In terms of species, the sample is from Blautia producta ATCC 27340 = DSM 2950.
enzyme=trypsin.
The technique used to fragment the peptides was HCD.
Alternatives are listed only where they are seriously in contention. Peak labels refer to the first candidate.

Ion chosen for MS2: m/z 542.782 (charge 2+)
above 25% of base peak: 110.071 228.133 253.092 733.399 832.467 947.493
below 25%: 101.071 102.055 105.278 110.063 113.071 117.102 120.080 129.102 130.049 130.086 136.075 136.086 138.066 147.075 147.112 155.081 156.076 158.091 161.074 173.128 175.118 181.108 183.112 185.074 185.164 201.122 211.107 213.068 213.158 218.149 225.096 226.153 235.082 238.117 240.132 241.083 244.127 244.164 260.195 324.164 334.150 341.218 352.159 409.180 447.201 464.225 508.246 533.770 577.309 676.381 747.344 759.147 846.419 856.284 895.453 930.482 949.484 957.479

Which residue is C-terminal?
R (arginine).

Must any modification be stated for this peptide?
No reportable modification.

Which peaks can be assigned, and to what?
175.12 y1 +R
464.23 y4 +SMA
577.31 y5 +L
676.38 y6 +V
733.40 y7 +G
832.47 y8 +V
947.49 y9 +D
253.09 b2 +HD
352.16 b3 +V
409.18 b4 +G
508.25 b5 +V
158.09 y1-NH3
447.20 y4-NH3
235.08 b2-H2O
334.15 b3-H2O
225.10 a2
324.16 a3
533.77 prec-H2O^2+
173.13 int(LS-CO)
183.11 int(LS-H2O)
185.16 int(VL-CO)
201.12 int(LS)
213.16 int(VL)
110.07 imm. H

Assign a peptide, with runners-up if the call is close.
HDVGVLSMAR 99%

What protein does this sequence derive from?
Peptidyl-prolyl cis-trans isomerase (GXM18_24480, A0ABX6JHR6), residues 87 to 96.

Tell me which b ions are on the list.
b2, b3, b4 and b5.

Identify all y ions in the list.
y1, y4, y5, y6, y7, y8 and y9.

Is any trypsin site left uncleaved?
None.